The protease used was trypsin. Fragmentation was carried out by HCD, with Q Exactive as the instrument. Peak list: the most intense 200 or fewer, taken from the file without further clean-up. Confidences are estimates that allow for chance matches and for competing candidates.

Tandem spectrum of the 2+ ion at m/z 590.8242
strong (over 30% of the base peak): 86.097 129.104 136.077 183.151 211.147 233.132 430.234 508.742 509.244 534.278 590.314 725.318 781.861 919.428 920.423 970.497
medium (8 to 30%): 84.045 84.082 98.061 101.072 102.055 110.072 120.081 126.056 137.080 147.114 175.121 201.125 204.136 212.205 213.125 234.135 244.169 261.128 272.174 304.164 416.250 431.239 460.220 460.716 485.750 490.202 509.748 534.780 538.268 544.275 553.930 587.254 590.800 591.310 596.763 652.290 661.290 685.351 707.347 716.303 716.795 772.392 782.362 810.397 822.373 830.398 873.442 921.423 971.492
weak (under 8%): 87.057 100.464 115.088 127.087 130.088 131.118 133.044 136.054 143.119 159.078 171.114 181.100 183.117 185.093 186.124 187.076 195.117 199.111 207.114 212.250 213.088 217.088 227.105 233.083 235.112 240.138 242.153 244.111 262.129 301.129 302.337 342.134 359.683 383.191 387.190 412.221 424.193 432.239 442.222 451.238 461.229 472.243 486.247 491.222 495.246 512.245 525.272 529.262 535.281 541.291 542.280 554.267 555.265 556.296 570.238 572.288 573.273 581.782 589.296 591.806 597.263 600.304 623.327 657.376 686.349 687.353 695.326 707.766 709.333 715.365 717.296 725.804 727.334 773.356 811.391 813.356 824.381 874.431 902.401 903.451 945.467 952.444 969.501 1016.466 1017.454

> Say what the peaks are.
147.114 (y1 +K); 244.169 (y2 +P); 416.250 (y4 +TA); 772.392 (y8); 873.442 (y9 +T); 970.497 (y10 +P); 485.750 (y10²⁺); 534.278 (y11²⁺ +P); 211.147 (b2 +LP); 129.104 (y1-H2O); 130.088 (y1-NH3); 525.272 (y11-H2O²⁺); 183.151 (a2); 84.082 (immonium K-NH3); 86.097 (immonium L/I); 486.247 (y10²⁺+i); 534.780 (y11²⁺+i); 535.281 (y11²⁺+2i); 971.492 (y10+i)

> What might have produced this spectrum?
LPPTSPGDTAPK (very high)

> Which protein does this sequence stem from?
Mannosyl-oligosaccharide glucosidase (MOGS, Q13724), residues 245 to 256.

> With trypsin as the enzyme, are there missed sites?
No missed sites.

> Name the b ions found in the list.
b2.